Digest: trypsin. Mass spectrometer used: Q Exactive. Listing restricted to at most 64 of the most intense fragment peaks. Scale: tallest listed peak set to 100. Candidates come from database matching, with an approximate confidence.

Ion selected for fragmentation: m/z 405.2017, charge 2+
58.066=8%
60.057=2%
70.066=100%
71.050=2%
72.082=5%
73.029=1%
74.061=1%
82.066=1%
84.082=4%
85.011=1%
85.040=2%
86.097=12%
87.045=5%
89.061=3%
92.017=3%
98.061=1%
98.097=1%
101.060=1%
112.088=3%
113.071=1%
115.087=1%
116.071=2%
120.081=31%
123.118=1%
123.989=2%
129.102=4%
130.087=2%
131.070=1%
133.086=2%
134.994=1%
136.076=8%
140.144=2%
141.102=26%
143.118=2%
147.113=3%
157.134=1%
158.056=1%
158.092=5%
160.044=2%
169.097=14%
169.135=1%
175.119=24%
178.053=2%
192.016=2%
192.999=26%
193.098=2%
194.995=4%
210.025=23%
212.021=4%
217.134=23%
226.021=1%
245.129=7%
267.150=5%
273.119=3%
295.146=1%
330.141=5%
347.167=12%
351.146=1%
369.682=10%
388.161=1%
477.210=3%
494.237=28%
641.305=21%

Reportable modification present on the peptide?
No, none to report.

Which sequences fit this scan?
APFFGDR (0.99)

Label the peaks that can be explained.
[(70.066, "imm. P"), (112.088, "imm. R-NH3"), (120.081, "imm. F"), (141.102, "a2"), (158.092, "y1-NH3"), (169.097, "b2"), (175.119, "y1"), (217.134, "int(PF-CO)"), (245.129, "int(PF)"), (267.150, "int(FF-CO)"), (273.119, "y2-NH3"), (295.146, "int(FF)"), (330.141, "y3-NH3"), (347.167, "y3"), (369.682, "y6^2+"), (477.210, "y4-NH3"), (494.237, "y4"), (641.305, "y5")]

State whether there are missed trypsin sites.
Missed sites: 0.

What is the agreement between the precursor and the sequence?
Taking 405.2007 as the calculated m/z, the error equals +2.5 ppm.

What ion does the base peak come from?
m/z 70.066 is assigned as imm. P, that is, the immonium ion of proline.

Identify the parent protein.
Chaperonin GroEL 1 (groEL1, A0QSS4), residues 276 to 282.